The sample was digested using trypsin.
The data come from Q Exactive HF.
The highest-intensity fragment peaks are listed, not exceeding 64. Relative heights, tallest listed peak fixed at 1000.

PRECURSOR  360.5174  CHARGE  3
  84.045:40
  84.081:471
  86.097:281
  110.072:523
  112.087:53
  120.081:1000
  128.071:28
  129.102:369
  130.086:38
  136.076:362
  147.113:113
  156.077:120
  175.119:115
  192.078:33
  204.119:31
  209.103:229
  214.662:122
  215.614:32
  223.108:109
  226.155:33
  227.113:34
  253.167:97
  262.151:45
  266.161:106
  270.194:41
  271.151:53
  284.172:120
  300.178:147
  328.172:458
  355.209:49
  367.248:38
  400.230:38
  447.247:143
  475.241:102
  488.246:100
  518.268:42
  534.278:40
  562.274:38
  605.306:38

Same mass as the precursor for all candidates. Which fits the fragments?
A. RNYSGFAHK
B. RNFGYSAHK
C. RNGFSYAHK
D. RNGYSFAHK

Answer: C

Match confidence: 99%
Assignments: 120.081 imm. F, 110.072 imm. H, 84.081 imm. K-17, 328.172 b3, 129.102 y1-18, 136.076 imm. Y, 209.103 int AH, 300.178 a3, 447.247 a4, 284.172 y2, 156.077 b3-17^2, 147.113 y1, 266.161 y2-18, 475.241 b4, 271.151 b2, 112.087 imm. R-17, 355.209 y3, 518.268 y4, 534.278 a5, 605.306 y5, 130.086 y1-17, 562.274 b5